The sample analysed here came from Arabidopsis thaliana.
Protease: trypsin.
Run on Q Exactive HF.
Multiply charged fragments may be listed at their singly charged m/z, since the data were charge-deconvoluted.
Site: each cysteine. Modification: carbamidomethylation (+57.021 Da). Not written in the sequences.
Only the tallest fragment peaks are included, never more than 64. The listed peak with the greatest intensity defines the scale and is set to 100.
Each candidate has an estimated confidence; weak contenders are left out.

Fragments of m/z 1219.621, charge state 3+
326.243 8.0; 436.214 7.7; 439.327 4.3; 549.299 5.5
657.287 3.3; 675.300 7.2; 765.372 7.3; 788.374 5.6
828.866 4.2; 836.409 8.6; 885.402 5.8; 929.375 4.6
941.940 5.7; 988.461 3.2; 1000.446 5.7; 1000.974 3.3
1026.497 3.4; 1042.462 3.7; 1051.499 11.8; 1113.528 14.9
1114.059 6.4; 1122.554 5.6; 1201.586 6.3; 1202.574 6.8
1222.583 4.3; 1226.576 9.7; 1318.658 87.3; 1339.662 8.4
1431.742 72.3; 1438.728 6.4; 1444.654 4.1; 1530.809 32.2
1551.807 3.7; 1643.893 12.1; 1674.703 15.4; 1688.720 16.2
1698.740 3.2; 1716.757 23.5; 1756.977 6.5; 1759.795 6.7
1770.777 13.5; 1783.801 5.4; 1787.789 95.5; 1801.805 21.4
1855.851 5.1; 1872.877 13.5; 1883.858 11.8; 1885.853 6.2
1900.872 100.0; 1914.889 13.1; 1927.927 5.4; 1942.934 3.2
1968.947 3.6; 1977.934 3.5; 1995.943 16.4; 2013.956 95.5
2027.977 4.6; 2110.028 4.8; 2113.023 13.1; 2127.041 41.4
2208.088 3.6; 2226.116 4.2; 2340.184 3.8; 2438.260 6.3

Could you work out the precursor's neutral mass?
A neutral mass of 3655.841 Da follows from (m/z − 1.00728) × 3.

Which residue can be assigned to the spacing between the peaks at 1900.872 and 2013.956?
Gap of 113.084 observed, consistent with residue mass 113.084 for leucine or isoleucine (L/I).

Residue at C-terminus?
Arginine, i.e. R.

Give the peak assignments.
436.214 y4, 549.299 y5, 765.372 y7, 836.409 y8, 1051.499 y10, 1318.658 y13, 1431.742 y14, 1530.809 y15, 1643.893 y16, 1756.977 y17, 675.300 b6, 988.461 b9, 1716.757 b15, 1787.789 b16, 1900.872 b17, 2013.956 b18, 2127.041 b19, 2226.116 b20, 2438.260 b22, 1201.586 y12-H2O, 1202.574 y12-NH3, 657.287 b6-H2O, 1698.740 b15-H2O, 1770.777 b16-NH3, 1883.858 b17-NH3, 941.940 b17-H2O++, 1995.943 b18-H2O, 2110.028 b19-NH3, 2208.088 b20-H2O, 1759.795 a16, 1872.877 a17, 326.243 internal-LLV, 439.327 internal-ILLV

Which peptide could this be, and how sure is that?
1. IVDESMIAEYAQHNDAILLVIVPASQASEISSSR, confident

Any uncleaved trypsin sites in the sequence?
Zero missed sites.

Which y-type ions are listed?
y4, y5, y7, y8, y10, y13, y14, y15, y16 and y17.